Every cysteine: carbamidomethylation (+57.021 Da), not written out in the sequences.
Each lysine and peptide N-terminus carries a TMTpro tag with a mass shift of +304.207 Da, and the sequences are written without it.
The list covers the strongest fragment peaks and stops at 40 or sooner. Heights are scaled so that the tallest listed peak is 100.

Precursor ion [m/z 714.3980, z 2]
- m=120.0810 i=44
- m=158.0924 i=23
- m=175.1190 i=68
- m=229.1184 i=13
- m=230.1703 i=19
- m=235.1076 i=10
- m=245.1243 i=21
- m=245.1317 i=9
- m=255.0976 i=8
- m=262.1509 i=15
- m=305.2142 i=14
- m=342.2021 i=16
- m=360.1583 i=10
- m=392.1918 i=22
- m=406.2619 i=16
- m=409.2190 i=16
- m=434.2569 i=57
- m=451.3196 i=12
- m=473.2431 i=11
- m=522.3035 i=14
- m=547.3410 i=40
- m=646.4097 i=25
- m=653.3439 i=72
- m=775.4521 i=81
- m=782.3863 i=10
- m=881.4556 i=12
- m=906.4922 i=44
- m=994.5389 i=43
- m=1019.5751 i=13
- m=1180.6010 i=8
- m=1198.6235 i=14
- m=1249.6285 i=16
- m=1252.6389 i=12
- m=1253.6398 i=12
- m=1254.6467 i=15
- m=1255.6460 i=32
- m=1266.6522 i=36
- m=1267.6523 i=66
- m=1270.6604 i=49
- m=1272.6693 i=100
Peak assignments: {"y(1)": 175.1190, "y(2)": 262.1509, "y(3)": 409.2190, "y(4)": 522.3035, "y(5)": 653.3439, "y(6)": 782.3863, "y(7)": 881.4556, "y(8)": 994.5389, "b(1)": 434.2569, "b(2)": 547.3410, "b(3)": 646.4097, "b(4)": 775.4521, "b(5)": 906.4922, "b(6)": 1019.5751, "y(1)-NH3": 158.0924, "y(2)-NH3": 245.1243, "y(3)-NH3": 392.1918, "a(1)": 406.2619, "internal VE": 229.1184, "internal FS": 235.1076, "internal ML": 245.1317, "internal IVE": 342.2021, "internal VEM": 360.1583, "internal IVEM": 473.2431, "immonium F": 120.0810, "cleaved tag": 305.2142}
Call: EIVEMLFSR
Conf.: near certain
Theoretical neutral mass: 1426.7815 Da
Precursor mass error: -0.0 ppm
Matched intensity: 64%
Cleavages seen: 8 of 8
Measured neutral mass: 1426.781 Da

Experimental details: Biological source: Rattus norvegicus. Sample conditions: material: whole brain. The protease here was trypsin. Run on Orbitrap Fusion, fragmented with HCD.